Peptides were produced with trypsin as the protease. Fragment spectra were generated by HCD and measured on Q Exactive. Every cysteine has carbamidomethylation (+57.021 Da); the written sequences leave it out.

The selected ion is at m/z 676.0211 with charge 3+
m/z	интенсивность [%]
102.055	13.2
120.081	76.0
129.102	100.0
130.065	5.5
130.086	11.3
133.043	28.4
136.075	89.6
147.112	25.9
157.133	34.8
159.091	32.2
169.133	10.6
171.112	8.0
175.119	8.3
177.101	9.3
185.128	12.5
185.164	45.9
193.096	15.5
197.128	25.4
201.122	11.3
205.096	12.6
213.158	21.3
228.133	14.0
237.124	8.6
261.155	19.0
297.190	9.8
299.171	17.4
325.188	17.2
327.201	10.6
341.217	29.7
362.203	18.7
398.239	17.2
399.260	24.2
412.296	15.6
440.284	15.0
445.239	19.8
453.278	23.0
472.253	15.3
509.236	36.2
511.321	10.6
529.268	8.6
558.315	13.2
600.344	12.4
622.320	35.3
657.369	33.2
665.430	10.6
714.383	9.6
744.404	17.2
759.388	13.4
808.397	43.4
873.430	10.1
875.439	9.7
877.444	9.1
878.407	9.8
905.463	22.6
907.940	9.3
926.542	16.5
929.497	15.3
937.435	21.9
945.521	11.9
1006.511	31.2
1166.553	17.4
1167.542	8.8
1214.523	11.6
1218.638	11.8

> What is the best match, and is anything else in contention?
IVKPGGLFGGYEWIM[Oxidation]TNK
Probability: 99%
Alternative assignments: n/a

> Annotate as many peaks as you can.
imm. E (102.055), imm. F (120.081), y1-H2O+ (129.102), y1-NH3+ (130.086), imm. Y (136.075), y1+ (147.112), imm. W (159.091), a2+ (185.164), b2+ (213.158), GGL internal (228.133), y2+ (261.155), PGGL internal (325.188), y3+ (362.203), b8-NH3++ (398.239), y4-CH4SO+ (445.239), PGGLF internal (472.253), y4+ (509.236), y5+ (622.320), b7+ (665.430), y6-CH4SO+ (744.404), y6+ (808.397), b10+ (926.542), y7+ (937.435), b12+ (1218.638)

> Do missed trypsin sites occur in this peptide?
It has none.